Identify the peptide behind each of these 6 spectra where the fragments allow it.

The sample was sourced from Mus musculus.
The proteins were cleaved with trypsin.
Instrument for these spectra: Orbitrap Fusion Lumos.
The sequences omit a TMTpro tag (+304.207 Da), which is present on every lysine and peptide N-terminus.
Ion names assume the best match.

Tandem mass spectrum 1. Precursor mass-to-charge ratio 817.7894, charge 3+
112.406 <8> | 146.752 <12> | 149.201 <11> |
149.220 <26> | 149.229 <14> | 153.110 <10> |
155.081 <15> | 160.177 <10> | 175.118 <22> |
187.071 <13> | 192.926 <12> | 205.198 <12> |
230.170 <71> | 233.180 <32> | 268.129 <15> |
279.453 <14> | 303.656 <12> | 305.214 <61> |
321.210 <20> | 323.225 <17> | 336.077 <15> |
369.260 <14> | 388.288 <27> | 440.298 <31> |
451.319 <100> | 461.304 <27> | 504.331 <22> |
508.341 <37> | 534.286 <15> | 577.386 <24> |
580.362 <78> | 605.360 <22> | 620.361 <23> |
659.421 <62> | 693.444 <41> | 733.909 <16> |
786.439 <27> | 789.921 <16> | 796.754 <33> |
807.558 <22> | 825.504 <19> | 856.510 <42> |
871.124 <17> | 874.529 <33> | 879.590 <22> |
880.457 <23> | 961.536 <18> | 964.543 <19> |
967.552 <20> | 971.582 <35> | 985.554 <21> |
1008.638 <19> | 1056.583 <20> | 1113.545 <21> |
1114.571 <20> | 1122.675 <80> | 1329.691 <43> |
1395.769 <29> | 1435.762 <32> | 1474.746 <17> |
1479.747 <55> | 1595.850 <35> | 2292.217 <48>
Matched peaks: 305.21 = intact tag | 369.26 = b1^2 | 440.30 = b3^2 | 451.32 = y1 | 504.33 = b4^2 | 580.36 = y2 | 605.36 = b6^2 | 693.44 = y3 | 733.91 = b9^2 | 789.92 = b10-NH3^2 | 856.51 = y4 | 879.59 = b3 | 967.55 = y5-H2O | 985.55 = y5 | 1056.58 = y6 | 1122.68 = b5 | 1329.69 = y9 | 1395.77 = b8 | 1595.85 = b10
Leading candidate: KAAQN[+0.9840]SGEAEYIEK, highly likely, 95%
Monoisotopic mass: 2450.3475 Da
Error: -0.4 ppm
Backbone bonds with an ion: 11 of 13
Observed mass: 2450.346 Da
Residues the ladder does not order: G7-E8

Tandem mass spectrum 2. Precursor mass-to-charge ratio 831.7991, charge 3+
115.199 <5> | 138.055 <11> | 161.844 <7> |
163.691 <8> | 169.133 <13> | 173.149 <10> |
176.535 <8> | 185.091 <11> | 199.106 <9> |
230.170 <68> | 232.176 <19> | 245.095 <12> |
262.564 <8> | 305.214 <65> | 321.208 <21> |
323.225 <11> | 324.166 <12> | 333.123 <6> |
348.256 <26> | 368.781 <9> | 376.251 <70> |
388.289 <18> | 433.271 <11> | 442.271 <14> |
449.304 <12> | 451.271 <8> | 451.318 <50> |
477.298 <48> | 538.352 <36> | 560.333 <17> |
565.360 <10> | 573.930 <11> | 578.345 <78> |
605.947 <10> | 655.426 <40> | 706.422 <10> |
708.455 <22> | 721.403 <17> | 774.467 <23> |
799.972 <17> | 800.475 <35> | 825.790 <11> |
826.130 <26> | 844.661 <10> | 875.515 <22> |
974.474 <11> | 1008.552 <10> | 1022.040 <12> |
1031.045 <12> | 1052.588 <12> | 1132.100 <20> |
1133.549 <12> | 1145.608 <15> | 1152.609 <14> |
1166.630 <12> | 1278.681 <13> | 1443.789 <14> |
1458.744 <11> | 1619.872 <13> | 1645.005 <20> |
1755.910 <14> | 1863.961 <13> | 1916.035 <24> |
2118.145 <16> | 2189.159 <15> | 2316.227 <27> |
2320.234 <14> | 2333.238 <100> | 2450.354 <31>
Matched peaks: 305.21 = intact tag | 348.26 = a1 | 376.25 = b1 | 449.30 = a2 | 451.32 = y1 | 477.30 = b2 | 538.35 = y2 | 560.33 = b3-H2O | 578.35 = b3 | 708.46 = y4 | 721.40 = b11^2 | 774.47 = b5 | 825.79 = prec-H2O^3 | 826.13 = prec-H2O^3 iso1 | 875.52 = b6 | 1022.04 = b18^2 | 1052.59 = y8 | 1278.68 = y10 | 1916.04 = y16 | 2118.15 = y18
Leading candidate: ATTPVTPSRPEGGETGLSK, almost certain, 99%
Monoisotopic mass: 2492.3732 Da
Error: +0.9 ppm
Backbone bonds with an ion: 10 of 18
Observed mass: 2492.375 Da
Termini: one end was not made by the enzyme
Residues the ladder does not order: P4-V5, P7-R9, P10-E11, G12-T15, G16-L17

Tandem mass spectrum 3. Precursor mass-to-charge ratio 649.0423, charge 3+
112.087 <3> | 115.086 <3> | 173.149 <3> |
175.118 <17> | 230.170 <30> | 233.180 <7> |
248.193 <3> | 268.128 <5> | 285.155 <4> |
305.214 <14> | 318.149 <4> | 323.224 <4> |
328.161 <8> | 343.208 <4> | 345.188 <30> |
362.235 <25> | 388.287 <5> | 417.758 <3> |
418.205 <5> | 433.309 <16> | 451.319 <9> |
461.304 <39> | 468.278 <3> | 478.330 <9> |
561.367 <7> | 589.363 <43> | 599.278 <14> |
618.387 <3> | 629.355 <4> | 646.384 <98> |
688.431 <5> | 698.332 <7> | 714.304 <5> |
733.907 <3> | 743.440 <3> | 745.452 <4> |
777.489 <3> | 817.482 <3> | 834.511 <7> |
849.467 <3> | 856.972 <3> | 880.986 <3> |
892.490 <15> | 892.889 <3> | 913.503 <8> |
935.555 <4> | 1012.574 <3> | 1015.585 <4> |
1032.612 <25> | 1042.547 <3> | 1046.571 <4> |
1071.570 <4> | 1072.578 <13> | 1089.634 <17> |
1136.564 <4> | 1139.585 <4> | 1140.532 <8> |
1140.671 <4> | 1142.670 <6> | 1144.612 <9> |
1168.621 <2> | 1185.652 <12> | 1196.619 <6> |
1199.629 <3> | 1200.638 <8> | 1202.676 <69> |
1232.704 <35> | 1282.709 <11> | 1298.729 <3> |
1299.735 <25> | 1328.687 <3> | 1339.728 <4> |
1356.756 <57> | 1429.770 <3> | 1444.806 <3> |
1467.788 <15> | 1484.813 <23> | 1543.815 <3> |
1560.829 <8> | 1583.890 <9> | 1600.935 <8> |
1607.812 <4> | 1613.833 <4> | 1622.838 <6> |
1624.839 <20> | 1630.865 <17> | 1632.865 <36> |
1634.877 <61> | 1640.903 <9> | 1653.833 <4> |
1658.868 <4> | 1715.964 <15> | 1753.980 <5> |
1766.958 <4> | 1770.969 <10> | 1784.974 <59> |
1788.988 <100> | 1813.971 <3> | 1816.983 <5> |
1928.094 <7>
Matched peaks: 112.09 = R-NH3 immonium | 175.12 = y1 | 268.13 = internal GPP[+15.9949] | 285.16 = internal VQG | 305.21 = intact tag | 328.16 = y3-NH3 | 345.19 = y3 | 362.24 = b1 | 417.76 = y5^2 | 433.31 = a2 | 461.30 = b2 | 468.28 = y6^2 | 561.37 = a3 | 589.36 = b3 | 618.39 = a4 | 629.36 = b4-NH3 | 646.38 = b4 | 688.43 = internal PTGK | 733.91 = y12-H2O^2 | 743.44 = b5 | 777.49 = y4 | 817.48 = y5-NH3 | 834.51 = y5 | 913.50 = b7 | 935.56 = y6 | 1015.59 = y7-NH3 | 1032.61 = y7 | 1089.63 = y8 | 1168.62 = b10 | 1185.65 = y9-NH3 | 1202.68 = y9 | 1282.71 = y10-NH3 | 1299.74 = y10 | 1339.73 = y11-NH3 | 1356.76 = y11 | 1467.79 = y12-NH3 | 1484.81 = y12 | 1583.89 = y13 | 1600.94 = b11 | 1753.98 = b13-NH3
Leading candidate: GVQGPP[+15.9949]GPTGKP[+15.9949]GR, more likely than not, 75%
Observed mass: 1944.105 Da

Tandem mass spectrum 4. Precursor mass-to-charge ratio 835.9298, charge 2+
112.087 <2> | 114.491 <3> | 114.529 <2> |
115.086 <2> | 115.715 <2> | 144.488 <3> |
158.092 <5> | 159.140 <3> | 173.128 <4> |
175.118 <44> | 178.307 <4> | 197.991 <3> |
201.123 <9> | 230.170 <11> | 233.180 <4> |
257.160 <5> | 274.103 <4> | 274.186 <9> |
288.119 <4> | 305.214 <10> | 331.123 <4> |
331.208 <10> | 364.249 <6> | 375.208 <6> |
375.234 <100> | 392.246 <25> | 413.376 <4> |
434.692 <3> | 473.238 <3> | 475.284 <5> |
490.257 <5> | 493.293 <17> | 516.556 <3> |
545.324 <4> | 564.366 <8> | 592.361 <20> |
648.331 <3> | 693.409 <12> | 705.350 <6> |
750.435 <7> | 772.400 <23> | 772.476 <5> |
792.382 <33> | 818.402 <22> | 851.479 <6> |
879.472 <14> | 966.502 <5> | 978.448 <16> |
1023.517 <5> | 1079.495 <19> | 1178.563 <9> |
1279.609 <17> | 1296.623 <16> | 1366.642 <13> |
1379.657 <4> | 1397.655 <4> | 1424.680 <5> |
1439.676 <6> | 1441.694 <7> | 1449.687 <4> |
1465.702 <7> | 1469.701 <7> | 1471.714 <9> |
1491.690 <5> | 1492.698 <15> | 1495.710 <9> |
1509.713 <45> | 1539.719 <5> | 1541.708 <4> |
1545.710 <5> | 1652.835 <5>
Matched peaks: 112.09 = R-NH3 immonium | 158.09 = y1-NH3 | 173.13 = internal TV-CO | 175.12 = y1 | 201.12 = internal TV | 257.16 = y2-NH3 | 274.10 = internal GES | 274.19 = y2 | 288.12 = internal TGE | 305.21 = intact tag | 331.12 = internal GESG | 364.25 = a1 | 375.23 = y3 | 392.25 = b1 | 473.24 = y4-NH3 | 475.28 = b2-H2O | 490.26 = y4 | 493.29 = b2 | 564.37 = a3 | 592.36 = b3 | 648.33 = y6 | 693.41 = b4 | 705.35 = y7 | 750.44 = b5 | 792.38 = y8 | 851.48 = a6 | 879.47 = b6 | 966.50 = b7 | 978.45 = y10 | 1023.52 = b8 | 1079.50 = y11 | 1178.56 = y12 | 1279.61 = y13 | 1296.62 = b11 | 1379.66 = b12-H2O
Leading candidate: STVTGESGSADTVR, almost certain, 99%
Monoisotopic mass: 1669.8443 Da
Error: +0.4 ppm
Backbone bonds with an ion: 12 of 13
Observed mass: 1669.845 Da
Termini: one end was not made by the enzyme
Residues the ladder does not order: S9-A10

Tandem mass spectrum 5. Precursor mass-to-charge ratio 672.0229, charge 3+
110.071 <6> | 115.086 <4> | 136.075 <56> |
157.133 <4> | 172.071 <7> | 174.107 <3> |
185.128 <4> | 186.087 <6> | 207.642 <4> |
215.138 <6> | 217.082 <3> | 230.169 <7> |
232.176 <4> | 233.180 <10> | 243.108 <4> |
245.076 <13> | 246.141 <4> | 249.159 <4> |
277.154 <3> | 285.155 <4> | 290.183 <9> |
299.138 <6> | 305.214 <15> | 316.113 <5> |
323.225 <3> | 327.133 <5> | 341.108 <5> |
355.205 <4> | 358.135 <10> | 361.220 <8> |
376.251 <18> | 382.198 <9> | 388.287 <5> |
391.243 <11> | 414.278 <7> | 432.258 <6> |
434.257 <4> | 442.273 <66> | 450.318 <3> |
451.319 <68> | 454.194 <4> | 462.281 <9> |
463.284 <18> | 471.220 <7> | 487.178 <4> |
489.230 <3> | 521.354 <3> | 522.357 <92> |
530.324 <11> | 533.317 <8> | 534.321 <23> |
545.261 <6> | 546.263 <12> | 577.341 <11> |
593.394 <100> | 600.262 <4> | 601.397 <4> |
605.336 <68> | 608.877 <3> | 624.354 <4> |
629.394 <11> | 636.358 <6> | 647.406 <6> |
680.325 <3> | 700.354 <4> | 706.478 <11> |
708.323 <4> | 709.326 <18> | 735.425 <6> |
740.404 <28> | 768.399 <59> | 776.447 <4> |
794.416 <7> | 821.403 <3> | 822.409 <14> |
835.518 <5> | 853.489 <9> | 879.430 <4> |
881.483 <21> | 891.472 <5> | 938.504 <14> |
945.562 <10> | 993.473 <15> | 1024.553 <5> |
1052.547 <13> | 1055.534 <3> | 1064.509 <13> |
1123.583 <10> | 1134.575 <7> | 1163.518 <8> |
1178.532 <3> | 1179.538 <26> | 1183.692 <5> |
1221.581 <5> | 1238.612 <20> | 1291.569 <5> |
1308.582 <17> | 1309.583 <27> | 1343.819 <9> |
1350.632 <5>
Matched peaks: 110.07 = H immonium | 305.21 = intact tag | 376.25 = b1 | 530.32 = b3 | 601.40 = a4 | 629.39 = b4 | 636.36 = y5-CH4SO | 700.35 = y5 | 735.43 = y6-CH4SO | 945.56 = y8-CH4SO
Leading candidate: APGVM[+15.9949]DNPLVM[+15.9949]HQLR, less likely, 25%
Observed mass: 2013.047 Da

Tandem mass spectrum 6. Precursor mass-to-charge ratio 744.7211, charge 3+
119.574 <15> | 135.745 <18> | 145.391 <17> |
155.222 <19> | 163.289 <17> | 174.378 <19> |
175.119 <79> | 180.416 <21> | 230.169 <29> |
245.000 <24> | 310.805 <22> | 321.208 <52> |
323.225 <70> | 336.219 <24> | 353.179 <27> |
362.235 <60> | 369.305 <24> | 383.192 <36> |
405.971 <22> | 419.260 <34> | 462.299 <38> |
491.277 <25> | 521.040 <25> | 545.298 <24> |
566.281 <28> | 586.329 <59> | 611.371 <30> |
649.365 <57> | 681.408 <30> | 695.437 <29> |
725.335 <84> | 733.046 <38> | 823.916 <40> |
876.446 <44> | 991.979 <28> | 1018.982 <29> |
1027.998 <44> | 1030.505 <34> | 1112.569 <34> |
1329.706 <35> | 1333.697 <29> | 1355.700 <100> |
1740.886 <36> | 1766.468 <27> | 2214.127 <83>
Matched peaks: 175.12 = y1 | 491.28 = b2 | 586.33 = y6 | 876.45 = b6 | 1112.57 = y12 | 1355.70 = y14
Leading candidate: ADGGRDSRPASAAEPGGSLR as its M+1 isotope, highly likely, 90%
Monoisotopic mass: 2230.1375 Da
Backbone bonds with an ion: 5 of 19
Observed mass: 2231.141 Da (M+1 peak)
Residues the ladder does not order: A1-D2, G3-D6, S7-R8, P9-E14, P15-L19